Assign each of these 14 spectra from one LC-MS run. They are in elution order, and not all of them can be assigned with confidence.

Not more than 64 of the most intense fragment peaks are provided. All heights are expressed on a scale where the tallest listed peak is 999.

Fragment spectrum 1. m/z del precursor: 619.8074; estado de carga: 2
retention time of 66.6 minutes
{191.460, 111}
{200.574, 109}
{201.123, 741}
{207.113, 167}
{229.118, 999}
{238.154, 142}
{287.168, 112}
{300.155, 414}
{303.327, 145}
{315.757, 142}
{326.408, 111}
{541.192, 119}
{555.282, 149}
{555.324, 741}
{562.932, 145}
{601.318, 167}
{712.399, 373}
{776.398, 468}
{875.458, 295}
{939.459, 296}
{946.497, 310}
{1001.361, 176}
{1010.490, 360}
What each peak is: 776.398 is y(7) | 939.459 is y(8) +Y | 1010.490 is y(9) +A | 229.118 is b(2) +VE | 300.155 is b(3) +A | 712.399 is y(7)-CH4SO | 875.458 is y(8)-CH4SO | 946.497 is y(9)-CH4SO | 201.123 is a(2)
Candidate: VEAYGSQM[Oxidation]PLK
Confidence: 0.90
Also possible: none found
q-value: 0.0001
Taxon: Chlorobaculum tepidum

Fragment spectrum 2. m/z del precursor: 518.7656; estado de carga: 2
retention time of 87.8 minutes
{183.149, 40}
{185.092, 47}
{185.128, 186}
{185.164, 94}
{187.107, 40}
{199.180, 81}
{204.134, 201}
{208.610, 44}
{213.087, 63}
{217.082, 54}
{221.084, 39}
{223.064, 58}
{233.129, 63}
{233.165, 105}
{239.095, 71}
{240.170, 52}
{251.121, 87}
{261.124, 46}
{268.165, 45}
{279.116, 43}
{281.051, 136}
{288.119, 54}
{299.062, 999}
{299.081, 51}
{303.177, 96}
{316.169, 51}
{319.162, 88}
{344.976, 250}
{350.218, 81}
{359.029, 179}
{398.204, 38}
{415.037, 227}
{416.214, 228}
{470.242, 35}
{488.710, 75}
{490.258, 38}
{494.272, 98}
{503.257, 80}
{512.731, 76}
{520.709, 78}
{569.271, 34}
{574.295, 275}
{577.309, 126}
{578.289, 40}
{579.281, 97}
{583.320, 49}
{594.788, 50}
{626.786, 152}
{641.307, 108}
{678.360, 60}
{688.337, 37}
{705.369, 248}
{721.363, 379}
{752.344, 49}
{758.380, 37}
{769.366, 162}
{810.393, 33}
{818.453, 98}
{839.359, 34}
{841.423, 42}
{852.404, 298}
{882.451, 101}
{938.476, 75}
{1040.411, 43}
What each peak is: 303.177 is y(2) +QR | 503.257 is y(4) +AE | 574.295 is y(5) +A | 721.363 is y(6) +F | 852.404 is y(7) +M | 185.128 is b(2) +AL | 316.169 is b(3) +M
Candidate: ALMFAAEQR
Confidence: 0.99
Also possible: none found
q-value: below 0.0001
Taxon: Chlorobaculum tepidum
Probable second peptide in the scan: LVHSSESHM[Oxidation]IDLQYPDGK/4 at m/z 518.75, with 204.134 is y(2) | 319.162 is y(3) | 350.218 is b(3) | 416.214 is y(4) | 579.281 is y(5)

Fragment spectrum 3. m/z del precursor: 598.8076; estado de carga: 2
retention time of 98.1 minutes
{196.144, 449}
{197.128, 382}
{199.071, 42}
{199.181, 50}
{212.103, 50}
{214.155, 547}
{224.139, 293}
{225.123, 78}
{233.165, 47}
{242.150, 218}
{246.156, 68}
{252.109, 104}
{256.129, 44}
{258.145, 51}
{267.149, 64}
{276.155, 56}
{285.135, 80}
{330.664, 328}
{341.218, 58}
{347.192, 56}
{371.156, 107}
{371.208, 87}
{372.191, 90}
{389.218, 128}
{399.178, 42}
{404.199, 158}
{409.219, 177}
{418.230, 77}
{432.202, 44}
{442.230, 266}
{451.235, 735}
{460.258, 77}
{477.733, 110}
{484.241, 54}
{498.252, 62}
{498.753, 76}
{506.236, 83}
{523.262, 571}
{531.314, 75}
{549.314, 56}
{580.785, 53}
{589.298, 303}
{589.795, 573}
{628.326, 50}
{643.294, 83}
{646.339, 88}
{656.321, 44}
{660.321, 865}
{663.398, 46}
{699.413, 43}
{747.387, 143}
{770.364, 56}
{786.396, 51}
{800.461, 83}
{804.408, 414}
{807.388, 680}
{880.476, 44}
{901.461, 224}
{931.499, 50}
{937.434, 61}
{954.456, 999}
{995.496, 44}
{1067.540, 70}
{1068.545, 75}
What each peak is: 276.155 is y(2) +EK | 347.192 is y(3) +A | 418.230 is y(4) +A | 531.314 is y(5) +L | 646.339 is y(6) +D | 747.387 is y(7) +T | 804.408 is y(8) +G | 901.461 is y(9) +P | 451.235 is y(9)++ | 225.123 is b(2) +[Gln->pyro-Glu]-QL | 258.145 is y(2)-H2O | 628.326 is y(6)-H2O | 786.396 is y(8)-H2O | 442.230 is y(9)-H2O++ | 197.128 is a(2) | 256.129 is int. PGT | 371.156 is int. PGTD | 484.241 is int. PGTDL
Candidate: [Gln->pyro-Glu]-QLAPGTDLAAEK
Confidence: 0.90
Also possible: none found
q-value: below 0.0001
Taxon: Chlorobaculum tepidum
Probable second peptide in the scan: QLFFHNYAR/2 at m/z 598.30, with 242.150 is b(2) | 246.156 is y(2) | 389.218 is b(3) | 409.219 is y(3) | 523.262 is y(4) | 660.321 is y(5) | 807.388 is y(6) | 954.456 is y(7) | 1067.540 is y(8)

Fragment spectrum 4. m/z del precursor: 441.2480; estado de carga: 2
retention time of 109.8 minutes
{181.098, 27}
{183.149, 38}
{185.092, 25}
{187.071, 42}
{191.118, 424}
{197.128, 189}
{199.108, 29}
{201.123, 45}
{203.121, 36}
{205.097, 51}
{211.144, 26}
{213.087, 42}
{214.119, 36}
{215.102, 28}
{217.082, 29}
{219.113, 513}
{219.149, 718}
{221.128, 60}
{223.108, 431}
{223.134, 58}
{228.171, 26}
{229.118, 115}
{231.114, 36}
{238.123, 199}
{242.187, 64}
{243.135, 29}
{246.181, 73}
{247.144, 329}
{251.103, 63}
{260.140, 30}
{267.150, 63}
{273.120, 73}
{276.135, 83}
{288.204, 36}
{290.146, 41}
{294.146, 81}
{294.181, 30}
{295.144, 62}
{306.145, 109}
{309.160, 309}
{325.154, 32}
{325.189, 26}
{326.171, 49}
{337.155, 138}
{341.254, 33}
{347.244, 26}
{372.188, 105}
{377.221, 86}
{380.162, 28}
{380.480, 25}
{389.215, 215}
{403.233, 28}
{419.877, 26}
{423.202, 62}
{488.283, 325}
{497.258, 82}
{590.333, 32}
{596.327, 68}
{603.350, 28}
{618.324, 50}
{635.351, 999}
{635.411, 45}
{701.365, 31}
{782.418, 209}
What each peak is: 290.146 is y(2) +DR | 389.215 is y(3) +V | 488.283 is y(4) +V | 635.351 is y(5) +F | 782.418 is y(6) +F | 247.144 is b(2) +VF | 273.120 is y(2)-NH3 | 372.188 is y(3)-NH3 | 618.324 is y(5)-NH3 | 219.149 is a(2) | 215.102 is int. VD | 267.150 is int. FF-CO | 295.144 is int. FF
Candidate: VFFVVDR
Confidence: 0.99
Also possible: none found
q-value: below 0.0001
Taxon: Chlorobaculum tepidum
Probable second peptide in the scan: LKVFDQNVMVK/3 at m/z 440.92, with 242.187 is b(2) | 246.181 is y(2) | 341.254 is b(3) | 377.221 is y(3) | 590.333 is y(5) | 603.350 is b(5)

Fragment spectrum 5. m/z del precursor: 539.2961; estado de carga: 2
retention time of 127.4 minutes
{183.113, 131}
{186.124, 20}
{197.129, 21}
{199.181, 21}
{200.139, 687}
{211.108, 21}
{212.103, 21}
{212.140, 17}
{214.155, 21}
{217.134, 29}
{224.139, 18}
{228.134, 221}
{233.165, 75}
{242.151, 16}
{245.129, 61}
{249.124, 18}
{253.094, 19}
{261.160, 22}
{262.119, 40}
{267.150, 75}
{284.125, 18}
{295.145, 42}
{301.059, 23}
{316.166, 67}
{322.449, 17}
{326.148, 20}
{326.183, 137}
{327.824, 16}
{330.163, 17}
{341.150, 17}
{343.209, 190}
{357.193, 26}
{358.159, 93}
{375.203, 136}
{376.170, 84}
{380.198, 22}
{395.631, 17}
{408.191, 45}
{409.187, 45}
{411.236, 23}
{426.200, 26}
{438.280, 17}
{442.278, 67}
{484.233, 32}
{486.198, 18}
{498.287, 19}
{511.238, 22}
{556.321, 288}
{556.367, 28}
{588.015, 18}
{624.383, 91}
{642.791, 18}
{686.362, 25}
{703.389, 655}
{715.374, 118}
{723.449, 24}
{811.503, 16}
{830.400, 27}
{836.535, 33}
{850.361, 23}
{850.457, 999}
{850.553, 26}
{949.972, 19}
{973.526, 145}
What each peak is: 343.209 is y(3) +PAR | 442.278 is y(4) +V | 556.321 is y(5) +N | 703.389 is y(6) +F | 850.457 is y(7) +F | 228.134 is b(2) +NL | 375.203 is b(3) +F | 326.183 is y(3)-NH3 | 686.362 is y(6)-NH3 | 211.108 is b(2)-NH3 | 357.193 is b(3)-H2O | 200.139 is a(2) | 197.129 is int. VP | 233.165 is int. LF-CO | 261.160 is int. LF | 262.119 is int. FN | 267.150 is int. FF-CO | 295.145 is int. FF | 409.187 is int. FFN
Candidate: NLFFNVPAR
Confidence: 0.99
Also possible: none found
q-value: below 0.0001
Taxon: Chlorobaculum tepidum

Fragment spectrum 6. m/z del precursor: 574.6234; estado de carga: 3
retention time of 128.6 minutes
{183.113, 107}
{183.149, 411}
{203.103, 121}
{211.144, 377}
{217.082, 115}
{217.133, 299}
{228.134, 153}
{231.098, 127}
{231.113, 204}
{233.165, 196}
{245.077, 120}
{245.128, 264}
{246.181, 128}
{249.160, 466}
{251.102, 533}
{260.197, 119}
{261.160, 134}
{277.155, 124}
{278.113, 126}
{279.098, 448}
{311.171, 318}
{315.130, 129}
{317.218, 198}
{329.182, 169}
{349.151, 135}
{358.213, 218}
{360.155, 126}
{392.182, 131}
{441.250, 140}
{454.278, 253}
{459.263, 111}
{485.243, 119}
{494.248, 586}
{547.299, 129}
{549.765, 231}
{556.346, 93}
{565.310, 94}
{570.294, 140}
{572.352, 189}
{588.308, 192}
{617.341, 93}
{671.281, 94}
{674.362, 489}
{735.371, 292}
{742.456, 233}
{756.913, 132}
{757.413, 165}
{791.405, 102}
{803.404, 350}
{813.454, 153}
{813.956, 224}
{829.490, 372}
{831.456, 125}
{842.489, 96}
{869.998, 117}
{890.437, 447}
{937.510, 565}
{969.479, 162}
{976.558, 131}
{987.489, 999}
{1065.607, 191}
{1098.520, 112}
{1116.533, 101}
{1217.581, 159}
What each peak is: 260.197 is y(2) +LK | 317.218 is y(3) +G | 454.278 is y(4) +H | 617.341 is y(5) +Y | 674.362 is y(6) +G | 803.404 is y(7) +E | 890.437 is y(8) +S | 987.489 is y(9) +P | 494.248 is y(9)++ | 1116.533 is y(10) +E | 1217.581 is y(11) +T | 245.128 is b(2) +FP | 358.213 is b(3) +L | 735.371 is b(6) +FTE | 969.479 is y(9)-H2O | 485.243 is y(9)-H2O++ | 1098.520 is y(10)-H2O | 549.765 is y(10)-H2O++ | 217.133 is a(2) | 183.149 is int. PL-CO | 203.103 is int. TE-CO | 211.144 is int. PL | 217.082 is int. SE | 231.098 is int. TE | 233.165 is int. LF-CO | 261.160 is int. LF | 459.263 is int. PLFT | 671.281 is int. PSEGYH
Candidate: FPLFTEPSEGYHGLK
Confidence: 0.99
Also possible: none found
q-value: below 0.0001
Taxon: Chlorobaculum tepidum
Probable second peptide in the scan: ATFSGIINGLR/2 at m/z 574.83, with 572.352 is y(5) | 742.456 is y(7) | 829.490 is y(8) | 976.558 is y(9)

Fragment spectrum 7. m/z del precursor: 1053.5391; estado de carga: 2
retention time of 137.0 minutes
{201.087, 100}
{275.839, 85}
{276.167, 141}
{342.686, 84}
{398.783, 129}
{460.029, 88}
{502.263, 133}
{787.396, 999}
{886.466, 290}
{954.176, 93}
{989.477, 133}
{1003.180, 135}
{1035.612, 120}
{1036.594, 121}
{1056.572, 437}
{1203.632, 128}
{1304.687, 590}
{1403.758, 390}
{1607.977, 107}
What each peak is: 276.167 is y(2) +TR | 502.263 is y(4) +PE | 787.396 is y(7) +PST | 886.466 is y(8) +V | 1056.572 is y(10) +GI | 1203.632 is y(11) +F | 1304.687 is y(12) +T | 1403.758 is y(13) +V | 201.087 is int. AE
Candidate: SAAESGSLVTFGIVPSTPETR
Confidence: 0.90
Also possible: none found
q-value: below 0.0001
Taxon: Chlorobaculum tepidum

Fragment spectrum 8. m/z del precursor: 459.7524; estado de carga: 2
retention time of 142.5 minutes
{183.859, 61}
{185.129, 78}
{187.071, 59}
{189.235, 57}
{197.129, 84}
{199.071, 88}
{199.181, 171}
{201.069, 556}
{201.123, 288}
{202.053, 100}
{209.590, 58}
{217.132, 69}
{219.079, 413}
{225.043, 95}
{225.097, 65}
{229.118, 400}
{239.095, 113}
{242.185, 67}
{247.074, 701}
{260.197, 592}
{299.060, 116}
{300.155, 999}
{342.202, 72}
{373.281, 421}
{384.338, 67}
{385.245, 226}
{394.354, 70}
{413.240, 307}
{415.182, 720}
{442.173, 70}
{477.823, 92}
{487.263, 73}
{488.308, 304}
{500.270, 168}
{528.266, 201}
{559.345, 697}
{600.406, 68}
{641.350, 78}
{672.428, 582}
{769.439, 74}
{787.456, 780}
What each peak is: 260.197 is y(2) +LK | 373.281 is y(3) +L | 488.308 is y(4) +D | 559.345 is y(5) +A | 672.428 is y(6) +I | 787.456 is y(7) +D | 247.074 is b(2) +MD | 242.185 is y(2)-H2O | 769.439 is y(7)-H2O | 219.079 is a(2) | 185.129 is int. IA | 187.071 is int. AD | 201.123 is int. DI-CO | 229.118 is int. DI | 300.155 is int. DIA | 342.202 is int. DLL | 413.240 is int. IADL | 415.182 is int. DIAD
Candidate: MDIADLLK
Confidence: 0.99
Also possible: none found
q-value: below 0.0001
Taxon: Chlorobaculum tepidum

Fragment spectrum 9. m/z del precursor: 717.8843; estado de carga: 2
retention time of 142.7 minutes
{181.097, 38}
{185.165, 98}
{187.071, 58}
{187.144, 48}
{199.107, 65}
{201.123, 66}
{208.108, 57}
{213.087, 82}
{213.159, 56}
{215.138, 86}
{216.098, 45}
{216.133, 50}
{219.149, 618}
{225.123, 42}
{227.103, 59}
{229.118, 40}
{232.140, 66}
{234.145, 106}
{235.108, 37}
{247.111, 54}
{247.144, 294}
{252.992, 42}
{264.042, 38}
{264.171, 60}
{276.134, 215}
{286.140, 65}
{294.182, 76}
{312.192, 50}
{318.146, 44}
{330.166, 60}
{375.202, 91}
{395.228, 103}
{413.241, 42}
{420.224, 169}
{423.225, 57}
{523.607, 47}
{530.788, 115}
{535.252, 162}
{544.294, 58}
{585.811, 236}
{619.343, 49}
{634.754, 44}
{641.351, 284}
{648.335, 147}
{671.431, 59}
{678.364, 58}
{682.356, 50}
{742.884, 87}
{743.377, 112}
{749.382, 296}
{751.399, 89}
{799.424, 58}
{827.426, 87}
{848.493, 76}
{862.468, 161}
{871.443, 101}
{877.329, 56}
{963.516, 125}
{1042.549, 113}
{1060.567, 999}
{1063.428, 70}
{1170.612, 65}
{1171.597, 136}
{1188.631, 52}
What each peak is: 234.145 is y(2) +SK | 420.224 is y(3) +W | 535.252 is y(4) +D | 648.335 is y(5) +L | 749.382 is y(6) +T | 862.468 is y(7) +L | 963.516 is y(8) +T | 1060.567 is y(9) +P | 530.788 is y(9)++ | 1188.631 is y(10) +Q | 247.144 is b(2) +VF | 375.202 is b(3) +Q | 216.133 is y(2)-H2O | 423.225 is y(7)-NH3++ | 1042.549 is y(9)-H2O | 1170.612 is y(10)-H2O | 1171.597 is y(10)-NH3 | 585.811 is y(10)-H2O++ | 219.149 is a(2) | 181.097 is int. PT-H2O | 187.144 is int. TL-CO | 199.107 is int. PT | 201.123 is int. LD-CO | 215.138 is int. TL | 229.118 is int. LD | 276.134 is int. FQ | 294.182 is int. PTL-H2O | 312.192 is int. PTL | 330.166 is int. TLD | 413.241 is int. PTLT | 641.351 is int. PTLTLD
Candidate: VFQPTLTLDWSK
Confidence: 0.99
Also possible: none found
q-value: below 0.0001
Taxon: Chlorobaculum tepidum

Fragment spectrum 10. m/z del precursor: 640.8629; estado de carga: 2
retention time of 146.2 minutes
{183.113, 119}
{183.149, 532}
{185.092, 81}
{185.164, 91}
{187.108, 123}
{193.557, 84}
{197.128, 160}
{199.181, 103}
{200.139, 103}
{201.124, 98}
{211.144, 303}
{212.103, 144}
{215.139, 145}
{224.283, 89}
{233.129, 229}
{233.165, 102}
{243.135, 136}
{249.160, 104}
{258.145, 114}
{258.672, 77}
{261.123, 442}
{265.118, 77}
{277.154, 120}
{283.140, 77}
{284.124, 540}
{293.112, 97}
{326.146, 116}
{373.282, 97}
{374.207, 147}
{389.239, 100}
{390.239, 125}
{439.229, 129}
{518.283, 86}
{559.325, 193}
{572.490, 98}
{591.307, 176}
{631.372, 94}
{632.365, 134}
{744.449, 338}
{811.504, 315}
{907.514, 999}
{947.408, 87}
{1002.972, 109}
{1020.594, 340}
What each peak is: 389.239 is y(3) +LEK | 518.283 is y(4) +E | 631.372 is y(5) +L | 744.449 is y(6) +I | 907.514 is y(7) +Y | 1020.594 is y(8) +I | 559.325 is y(9)++ +P | 261.123 is b(2) +YP | 374.207 is b(3) +I | 258.145 is y(2)-H2O | 233.129 is a(2) | 390.239 is int. IYI
Candidate: YPIYILELEK
Confidence: 0.99
Also possible: none found
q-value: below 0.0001
Taxon: Chlorobaculum tepidum

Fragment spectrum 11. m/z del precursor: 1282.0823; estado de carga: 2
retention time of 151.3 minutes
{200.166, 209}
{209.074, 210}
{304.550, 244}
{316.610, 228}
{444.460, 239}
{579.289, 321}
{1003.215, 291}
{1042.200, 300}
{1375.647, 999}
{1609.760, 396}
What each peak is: 579.289 is y(5) | 1375.647 is y(12) | 1609.760 is y(14) +SF
Candidate: VSSLADYM[Oxidation]ASFPQALEEEGFEAR
Confidence: 0.60
Also possible: none found

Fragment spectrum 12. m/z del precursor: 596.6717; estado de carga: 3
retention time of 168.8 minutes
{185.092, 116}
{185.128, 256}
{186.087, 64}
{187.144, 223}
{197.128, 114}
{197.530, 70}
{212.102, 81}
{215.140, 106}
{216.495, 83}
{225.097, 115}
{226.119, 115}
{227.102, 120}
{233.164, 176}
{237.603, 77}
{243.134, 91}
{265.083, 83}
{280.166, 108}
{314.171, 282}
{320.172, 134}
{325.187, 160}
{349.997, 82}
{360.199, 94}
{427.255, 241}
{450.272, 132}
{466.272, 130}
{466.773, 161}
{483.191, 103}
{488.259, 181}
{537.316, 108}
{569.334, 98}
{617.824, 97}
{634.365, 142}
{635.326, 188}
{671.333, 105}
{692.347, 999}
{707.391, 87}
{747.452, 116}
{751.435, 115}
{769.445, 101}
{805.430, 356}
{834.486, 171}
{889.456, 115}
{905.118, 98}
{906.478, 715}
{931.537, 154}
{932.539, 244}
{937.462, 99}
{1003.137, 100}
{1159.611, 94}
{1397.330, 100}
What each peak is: 360.199 is y(3) +GQR | 488.259 is y(4) +Q | 635.326 is y(5) +F | 692.347 is y(6) +G | 805.430 is y(7) +I | 906.478 is y(8) +T | 185.128 is b(2) +IA | 314.171 is b(3) +E | 427.255 is b(4) +L | 769.445 is b(7) +LQT | 889.456 is y(8)-NH3 | 751.435 is b(7)-H2O | 186.087 is int. QG | 187.144 is int. TI-CO | 197.128 is int. TI-H2O | 215.140 is int. TI | 243.134 is int. EL
Candidate: IAELLQTITIGFQGQR
Confidence: 0.99
Also possible: none found
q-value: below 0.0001
Taxon: Chlorobaculum tepidum
Probable second peptide in the scan: LFPSIFQLAR/2 at m/z 596.35, with 634.365 is y(5) | 747.452 is y(6) | 834.486 is y(7) | 931.537 is y(8)

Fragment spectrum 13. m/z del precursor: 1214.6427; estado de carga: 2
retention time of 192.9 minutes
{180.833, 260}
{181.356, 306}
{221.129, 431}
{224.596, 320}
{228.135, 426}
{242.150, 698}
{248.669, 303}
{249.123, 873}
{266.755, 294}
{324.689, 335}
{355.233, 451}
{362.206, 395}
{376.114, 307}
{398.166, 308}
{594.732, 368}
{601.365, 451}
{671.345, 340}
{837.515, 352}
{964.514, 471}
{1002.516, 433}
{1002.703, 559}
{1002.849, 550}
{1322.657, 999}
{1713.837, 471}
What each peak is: 601.365 is y(5) | 964.514 is y(8) +SFE | 1322.657 is y(12) | 249.123 is b(2) +TF | 362.206 is b(3) +I | 221.129 is a(2) | 242.150 is int. LGA | 355.233 is int. IQL
Candidate: TFIQLLNYLGAETSFENNLLK
Confidence: 0.90
Also possible: none found
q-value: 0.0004
Taxon: Chlorobaculum tepidum

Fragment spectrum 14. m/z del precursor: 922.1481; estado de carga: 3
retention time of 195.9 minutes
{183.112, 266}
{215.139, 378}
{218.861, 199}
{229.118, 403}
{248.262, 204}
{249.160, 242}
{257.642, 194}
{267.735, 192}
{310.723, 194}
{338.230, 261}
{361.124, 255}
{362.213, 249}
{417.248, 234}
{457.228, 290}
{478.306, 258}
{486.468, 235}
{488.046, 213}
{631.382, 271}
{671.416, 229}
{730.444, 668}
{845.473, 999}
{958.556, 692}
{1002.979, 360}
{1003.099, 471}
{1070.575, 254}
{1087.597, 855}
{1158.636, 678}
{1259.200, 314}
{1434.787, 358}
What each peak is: 417.248 is y(3) +LER | 631.382 is y(5) +TL | 730.444 is y(6) +V | 845.473 is y(7) +D | 958.556 is y(8) +L | 1087.597 is y(9) +E | 1158.636 is y(10) +A | 1434.787 is y(12) +YL | 229.118 is b(2) +EV | 457.228 is b(4) +LD | 1070.575 is y(9)-NH3 | 215.139 is int. TL
Candidate: EVLDVFGLDQDVYLAELDVTLLER
Confidence: 0.90
Also possible: none found
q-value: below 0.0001
Taxon: Chlorobaculum tepidum

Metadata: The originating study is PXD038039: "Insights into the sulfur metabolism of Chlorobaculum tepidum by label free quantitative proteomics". Organism of origin: Chlorobaculum tepidum TLS. The sample: material: whole cell lysate; time: 40 hours post incubation. Protein cleavage by trypsin. Precursors were fragmented using HCD.